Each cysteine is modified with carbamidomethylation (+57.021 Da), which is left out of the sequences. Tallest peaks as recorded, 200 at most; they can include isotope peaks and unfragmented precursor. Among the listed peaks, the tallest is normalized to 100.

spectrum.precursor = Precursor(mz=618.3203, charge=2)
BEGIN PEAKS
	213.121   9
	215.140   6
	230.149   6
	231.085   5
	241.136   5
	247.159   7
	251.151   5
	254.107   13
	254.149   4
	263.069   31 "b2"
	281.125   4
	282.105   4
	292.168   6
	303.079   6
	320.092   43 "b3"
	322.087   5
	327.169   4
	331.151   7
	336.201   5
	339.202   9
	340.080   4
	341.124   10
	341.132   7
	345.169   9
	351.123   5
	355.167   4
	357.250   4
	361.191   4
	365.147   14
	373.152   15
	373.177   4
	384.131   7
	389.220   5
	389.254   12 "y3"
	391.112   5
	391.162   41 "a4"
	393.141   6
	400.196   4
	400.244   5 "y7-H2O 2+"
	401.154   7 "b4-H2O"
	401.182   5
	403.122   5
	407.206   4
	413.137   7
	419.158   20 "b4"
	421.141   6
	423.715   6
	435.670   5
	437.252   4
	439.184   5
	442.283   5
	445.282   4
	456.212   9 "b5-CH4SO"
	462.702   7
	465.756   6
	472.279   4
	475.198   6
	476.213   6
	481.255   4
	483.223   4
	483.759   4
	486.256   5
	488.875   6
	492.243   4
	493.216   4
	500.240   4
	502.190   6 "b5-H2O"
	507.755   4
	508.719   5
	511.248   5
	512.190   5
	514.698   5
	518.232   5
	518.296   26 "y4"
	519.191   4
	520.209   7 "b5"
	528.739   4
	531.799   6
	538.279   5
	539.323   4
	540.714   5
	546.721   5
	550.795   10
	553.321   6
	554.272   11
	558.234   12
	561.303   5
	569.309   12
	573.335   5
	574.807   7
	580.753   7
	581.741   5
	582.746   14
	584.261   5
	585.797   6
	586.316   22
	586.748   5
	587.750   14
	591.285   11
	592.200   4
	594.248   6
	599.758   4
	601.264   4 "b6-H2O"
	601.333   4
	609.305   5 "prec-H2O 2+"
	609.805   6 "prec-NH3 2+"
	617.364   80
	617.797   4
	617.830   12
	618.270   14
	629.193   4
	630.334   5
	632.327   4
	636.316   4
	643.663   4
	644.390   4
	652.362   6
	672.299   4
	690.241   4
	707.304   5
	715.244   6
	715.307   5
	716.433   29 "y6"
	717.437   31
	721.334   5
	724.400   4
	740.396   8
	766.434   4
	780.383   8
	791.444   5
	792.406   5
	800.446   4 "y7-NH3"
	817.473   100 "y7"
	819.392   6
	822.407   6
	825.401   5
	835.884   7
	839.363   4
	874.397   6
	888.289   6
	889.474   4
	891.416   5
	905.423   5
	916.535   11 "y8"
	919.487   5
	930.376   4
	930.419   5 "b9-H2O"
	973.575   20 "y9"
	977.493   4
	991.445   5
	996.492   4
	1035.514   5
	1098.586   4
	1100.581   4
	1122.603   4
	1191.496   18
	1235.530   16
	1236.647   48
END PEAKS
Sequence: M[+15.9949]DGVTVVETLR
Probability correct: 0.99
Runners-up: none in contention
Mods: oxidation on M1
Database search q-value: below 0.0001
Protein match: Two-component response regulator (CCNA_02845, A0A0H3CD88)
Location: 57-67
Order taken from the database: M1-D2, T9-R11

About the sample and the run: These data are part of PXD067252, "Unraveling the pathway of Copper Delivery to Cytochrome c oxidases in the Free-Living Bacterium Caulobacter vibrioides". Sample organism: Caulobacter vibrioides NA1000. Sample conditions: strain: NA1000; material: whole cells. Protease used: trypsin. The instrument was timsTOF Pro.